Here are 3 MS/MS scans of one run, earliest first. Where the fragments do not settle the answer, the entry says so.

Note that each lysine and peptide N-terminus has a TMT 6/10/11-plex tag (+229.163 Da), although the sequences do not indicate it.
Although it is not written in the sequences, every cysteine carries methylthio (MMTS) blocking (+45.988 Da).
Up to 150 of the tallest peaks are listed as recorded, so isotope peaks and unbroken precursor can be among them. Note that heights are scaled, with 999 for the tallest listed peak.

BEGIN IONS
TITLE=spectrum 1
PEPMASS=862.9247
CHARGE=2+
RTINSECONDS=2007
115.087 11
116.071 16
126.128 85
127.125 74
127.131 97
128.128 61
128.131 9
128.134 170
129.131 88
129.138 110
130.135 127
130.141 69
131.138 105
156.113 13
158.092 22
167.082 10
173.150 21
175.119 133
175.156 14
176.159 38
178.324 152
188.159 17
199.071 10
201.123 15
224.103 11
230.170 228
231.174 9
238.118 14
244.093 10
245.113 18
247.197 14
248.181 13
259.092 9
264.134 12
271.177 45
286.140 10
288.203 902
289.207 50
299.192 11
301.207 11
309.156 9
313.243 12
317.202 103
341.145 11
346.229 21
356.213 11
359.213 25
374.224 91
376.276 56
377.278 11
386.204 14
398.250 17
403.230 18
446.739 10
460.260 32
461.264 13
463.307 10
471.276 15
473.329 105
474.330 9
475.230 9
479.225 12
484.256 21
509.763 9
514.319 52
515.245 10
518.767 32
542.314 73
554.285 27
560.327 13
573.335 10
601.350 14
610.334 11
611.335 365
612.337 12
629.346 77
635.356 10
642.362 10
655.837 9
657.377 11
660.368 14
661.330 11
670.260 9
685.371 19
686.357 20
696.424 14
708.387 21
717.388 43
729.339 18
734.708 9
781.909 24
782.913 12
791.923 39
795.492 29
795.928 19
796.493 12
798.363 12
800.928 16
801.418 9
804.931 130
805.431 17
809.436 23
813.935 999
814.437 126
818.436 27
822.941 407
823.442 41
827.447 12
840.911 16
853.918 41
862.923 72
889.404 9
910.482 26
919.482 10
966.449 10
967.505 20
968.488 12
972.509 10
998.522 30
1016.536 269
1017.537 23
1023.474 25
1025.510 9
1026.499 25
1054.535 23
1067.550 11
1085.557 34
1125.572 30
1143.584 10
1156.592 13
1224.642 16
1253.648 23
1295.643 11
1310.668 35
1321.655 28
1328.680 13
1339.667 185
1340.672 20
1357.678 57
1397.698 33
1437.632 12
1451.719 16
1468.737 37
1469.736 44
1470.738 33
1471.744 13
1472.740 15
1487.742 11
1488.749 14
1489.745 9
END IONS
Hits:
  SGPAS[Phospho]PTTGSAVDIR: 98%
Labelled peaks: 813.935 [prec-H3PO4^2] | 288.203 [y2] | 611.335 [b5-H3PO4] | 1016.536 [y10] | 230.170 [intact tag] | 1339.667 [b13-H3PO4] | 128.134 [tag reporter] | 175.119 [y1] | 130.135 [tag reporter] | 814.437 [prec-H3PO4^2 iso1] | 129.138 [tag reporter] | 131.138 [tag reporter] | 317.202 [b1] | 127.131 [tag reporter] | 374.224 [b2] | 129.131 [tag reporter] | 126.128 [tag reporter] | 127.125 [tag reporter] | 542.314 [b4] | 862.923 [prec^2] | 130.141 [tag reporter] | 128.128 [tag reporter] | 514.319 [a4] | 289.207 [y2 iso1] | 271.177 [y2-NH3] | 717.388 [y7] | 853.918 [prec-H2O^2] | 1310.668 [y14-H3PO4] | 1085.557 [y11-H3PO4] | 998.522 [y10-H2O] | 1125.572 [b11-H3PO4] | 818.436 [y8] | 910.482 [b8-H3PO4] | 1253.648 [y13-H3PO4] | 809.436 [b7-H3PO4] | 1017.537 [y10 iso1] | 1054.535 [b10-H3PO4] | 158.092 [y1-NH3] | 346.229 [a2] | 708.387 [b6-H3PO4] | 1340.672 [b13-H3PO4 iso1] | 967.505 [b9-H3PO4] | 403.230 [y3] | 1224.642 [b12-H3PO4] | 471.276 [b3] | 386.204 [y3-NH3] | 660.368 [y6] | 1156.592 [y12-H3PO4] | 612.337 [b5-H3PO4 iso1] | 356.213 [b2-H2O] | 642.362 [y6-H2O] | 573.335 [y5] | 919.482 [y9] | 286.140 [internal AVD] | 515.245 [internal PTTGSA] | 231.174 [intact tag iso1] | 655.837 [y14-H3PO4^2] | 889.404 [b7-H2O] | 128.131 [tag reporter]

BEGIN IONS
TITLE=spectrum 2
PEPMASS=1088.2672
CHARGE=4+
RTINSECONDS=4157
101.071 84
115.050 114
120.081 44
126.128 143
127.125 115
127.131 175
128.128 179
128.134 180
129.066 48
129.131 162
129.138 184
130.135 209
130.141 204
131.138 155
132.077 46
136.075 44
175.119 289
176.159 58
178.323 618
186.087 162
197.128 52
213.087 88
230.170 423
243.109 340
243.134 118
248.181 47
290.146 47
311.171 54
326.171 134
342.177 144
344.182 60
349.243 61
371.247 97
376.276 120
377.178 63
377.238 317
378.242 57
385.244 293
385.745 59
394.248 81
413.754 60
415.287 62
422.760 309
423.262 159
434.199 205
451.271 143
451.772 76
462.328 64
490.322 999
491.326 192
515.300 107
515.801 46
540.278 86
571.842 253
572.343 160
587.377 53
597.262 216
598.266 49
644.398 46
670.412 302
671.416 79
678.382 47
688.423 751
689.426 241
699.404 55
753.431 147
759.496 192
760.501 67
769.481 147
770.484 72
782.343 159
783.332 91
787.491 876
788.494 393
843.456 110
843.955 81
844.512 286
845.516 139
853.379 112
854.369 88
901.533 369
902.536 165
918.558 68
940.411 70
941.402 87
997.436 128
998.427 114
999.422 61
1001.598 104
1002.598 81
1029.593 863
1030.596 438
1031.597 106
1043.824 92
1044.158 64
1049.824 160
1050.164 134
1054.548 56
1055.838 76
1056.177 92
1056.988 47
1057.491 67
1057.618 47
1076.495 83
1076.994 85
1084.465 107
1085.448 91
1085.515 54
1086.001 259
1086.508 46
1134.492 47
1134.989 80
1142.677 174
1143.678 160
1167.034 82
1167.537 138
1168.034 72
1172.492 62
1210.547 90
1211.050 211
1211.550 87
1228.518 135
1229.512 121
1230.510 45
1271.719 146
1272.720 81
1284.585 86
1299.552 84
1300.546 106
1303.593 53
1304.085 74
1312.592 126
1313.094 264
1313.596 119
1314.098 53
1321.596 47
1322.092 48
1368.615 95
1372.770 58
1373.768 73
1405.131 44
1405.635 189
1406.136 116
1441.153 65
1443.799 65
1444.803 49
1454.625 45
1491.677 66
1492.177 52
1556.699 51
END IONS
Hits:
  FLPTVGGQLETAGQGFSYGKGS[Phospho]SGGQAGSSGSAGQYGSDR with an M+1 precursor: 25%
  FLPTVGGQLETAGQGFSYGKGSS[Phospho]GGQAGSSGSAGQYGSDR with an M+1 precursor: 25%
  FLPTVGGQLETAGQGFS[Phospho]YGKGSSGGQAGSSGSAGQYGSDR with an M+1 precursor: 20%
  FLPTVGGQLETAGQGFS[Phospho]YGKGSSGGQ[Deamidated]AGSSGSAGQYGSDR: 20%
Labelled peaks under the best match: 490.322 [b2] | 787.491 [b5] | 1029.593 [b8] | 688.423 [b4] | 1030.596 [b8 iso1] | 230.170 [intact tag] | 788.494 [b5 iso1] | 901.533 [b7] | 243.109 [internal GGQ] | 377.238 [b1] | 670.412 [b4-H2O] | 175.119 [y1] | 844.512 [b6] | 689.426 [b4 iso1] | 597.262 [y5] | 130.135 [tag reporter] | 434.199 [y4] | 130.141 [tag reporter] | 491.326 [b2 iso1] | 759.496 [a5] | 129.138 [tag reporter] | 128.134 [tag reporter] | 128.128 [tag reporter] | 127.131 [tag reporter] | 1142.677 [b9] | 902.536 [b7 iso1] | 129.131 [tag reporter] | 186.087 [internal GQ] | 1143.678 [b9 iso1] | 782.343 [y7] | 131.138 [tag reporter] | 769.481 [b5-H2O] | 1271.719 [b10] | 342.177 [internal VGGQ] | 126.128 [tag reporter] | 845.516 [b6 iso1] | 1228.518 [y13] | 326.171 [internal LET-H2O] | 997.436 [y10] | 1229.512 [y13 iso1] | 243.134 [internal LE] | 127.125 [tag reporter] | 115.050 [internal GG] | 853.379 [y8] | 1084.465 [y11] | 1031.597 [b8 iso2] | 1300.546 [y14 iso1] | 1001.598 [a8] | 540.278 [internal PTVGGQ] | 101.071 [imm Q] | 1299.552 [y14] | 1002.598 [a8 iso1] | 1272.720 [b10 iso1] | 671.416 [b4-H2O iso1] | 1373.768 [b11 iso1] | 770.484 [b5-H2O iso1] | 940.411 [y9] | 760.501 [a5 iso1] | 1443.799 [b12] | 462.328 [a2] | 377.178 [y3] | 415.287 [internal GK] | 349.243 [a1] | 344.182 [internal LET] | 1372.770 [b11] | 378.242 [b1 iso1] | 587.377 [b3] | 1444.803 [b12 iso1] | 598.266 [y5 iso1] | 129.066 [internal AG] | 290.146 [y2] | 1230.510 [y13 iso2] | 136.075 [imm Y] | 120.081 [imm F]

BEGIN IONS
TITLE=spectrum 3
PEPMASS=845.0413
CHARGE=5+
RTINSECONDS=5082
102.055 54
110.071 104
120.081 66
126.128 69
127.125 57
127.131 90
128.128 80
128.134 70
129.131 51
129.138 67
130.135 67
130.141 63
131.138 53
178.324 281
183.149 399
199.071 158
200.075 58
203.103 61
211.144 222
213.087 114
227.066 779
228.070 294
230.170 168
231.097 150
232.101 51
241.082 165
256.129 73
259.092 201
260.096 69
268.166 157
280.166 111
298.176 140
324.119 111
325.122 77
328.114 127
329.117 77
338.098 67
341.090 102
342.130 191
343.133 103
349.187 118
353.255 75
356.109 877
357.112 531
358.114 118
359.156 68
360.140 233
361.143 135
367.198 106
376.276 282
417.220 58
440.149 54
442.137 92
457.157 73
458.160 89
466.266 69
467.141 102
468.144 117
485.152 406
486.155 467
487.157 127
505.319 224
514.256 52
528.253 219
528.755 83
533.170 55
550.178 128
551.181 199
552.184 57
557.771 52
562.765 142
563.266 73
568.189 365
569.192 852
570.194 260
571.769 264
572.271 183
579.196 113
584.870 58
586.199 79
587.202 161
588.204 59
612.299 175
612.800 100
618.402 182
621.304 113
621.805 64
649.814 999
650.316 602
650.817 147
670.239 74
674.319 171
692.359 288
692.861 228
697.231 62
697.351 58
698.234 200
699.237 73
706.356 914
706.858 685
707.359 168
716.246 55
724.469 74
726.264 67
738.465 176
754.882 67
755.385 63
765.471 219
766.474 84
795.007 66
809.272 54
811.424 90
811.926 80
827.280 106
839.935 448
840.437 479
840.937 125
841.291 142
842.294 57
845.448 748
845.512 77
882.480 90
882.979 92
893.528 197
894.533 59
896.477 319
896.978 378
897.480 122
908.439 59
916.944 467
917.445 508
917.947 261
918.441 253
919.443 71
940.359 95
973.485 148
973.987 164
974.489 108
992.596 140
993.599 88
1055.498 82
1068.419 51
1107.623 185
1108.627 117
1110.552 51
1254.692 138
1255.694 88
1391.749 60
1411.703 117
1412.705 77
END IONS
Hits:
  GEEEPFHSVGLPIGLPLSSVIPY[Phospho]THFDVQFLEK with an M+1 precursor: 99%
Labelled peaks: 649.814 [b10^2] | 706.356 [b11^2] | 706.858 [b11^2 iso1] | 650.316 [b10^2 iso1] | 917.445 [y12^2 iso1] | 840.437 [b14^2 iso1] | 916.944 [y12^2] | 839.935 [b14^2] | 896.978 [b15^2 iso1] | 896.477 [b15^2] | 376.276 [y1] | 571.769 [b8^2] | 917.947 [y12^2 iso2] | 918.441 [y12^2 iso3] | 505.319 [y2] | 528.253 [b7^2] | 765.471 [y4] | 893.528 [y5] | 1107.623 [y7] | 572.271 [b8^2 iso1] | 618.402 [y3] | 612.299 [b9-H2O^2] | 674.319 [b4] | 230.170 [intact tag] | 707.359 [b11^2 iso2] | 973.987 [y13^2 iso1] | 268.166 [internal GLP] | 973.485 [y13^2] | 650.817 [b10^2 iso2] | 562.765 [b8-H2O^2] | 841.291 [internal PY[Phospho]THFD] | 298.176 [internal PLS] | 992.596 [y6] | 1254.692 [y8] | 840.937 [b14^2 iso2] | 897.480 [b15^2 iso2] | 1108.627 [y7 iso1] | 1411.703 [b11] | 579.196 [internal PY[Phospho]TH] | 621.304 [b9^2] | 280.166 [internal PLS-H2O] | 974.489 [y13^2 iso2] | 110.071 [imm H] | 612.800 [b9-H2O^2 iso1] | 442.137 [internal PY[Phospho]T] | 811.424 [b13^2] | 127.131 [tag reporter] | 993.599 [y6 iso1] | 1255.694 [y8 iso1] | 766.474 [y4 iso1] | 528.755 [b7^2 iso1] | 1055.498 [b7] | 128.128 [tag reporter] | 811.926 [b13^2 iso1] | 1412.705 [b11 iso1] | 563.266 [b8-H2O^2 iso1] | 128.134 [tag reporter] | 126.128 [tag reporter] | 130.135 [tag reporter] | 726.264 [internal PY[Phospho]THF] | 129.138 [tag reporter] | 754.882 [b12^2] | 120.081 [imm F] | 621.805 [b9^2 iso1] | 755.385 [b12^2 iso1] | 130.141 [tag reporter] | 1391.749 [y9] | 894.533 [y5 iso1] | 908.439 [y12-NH3^2] | 697.351 [b11-H2O^2] | 842.294 [internal PY[Phospho]THFD iso1] | 127.125 [tag reporter] | 102.055 [imm E] | 131.138 [tag reporter] | 129.131 [tag reporter]

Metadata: Sampled organism(s): Mus musculus. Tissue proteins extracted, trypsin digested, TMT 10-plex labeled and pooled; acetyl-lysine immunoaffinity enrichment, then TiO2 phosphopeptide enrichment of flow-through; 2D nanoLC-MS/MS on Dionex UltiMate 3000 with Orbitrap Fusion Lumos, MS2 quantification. Sample details: strain: C57BL/6J; material: quadriceps muscle; extract: TiO2 phosphopeptide enrichment (acetyl-lysine flow-through); sex: male; mixed groups: young, aged, aged + Corylin, pooled reference. Digestion of the proteins employed trypsin. The data come from Orbitrap Fusion Lumos.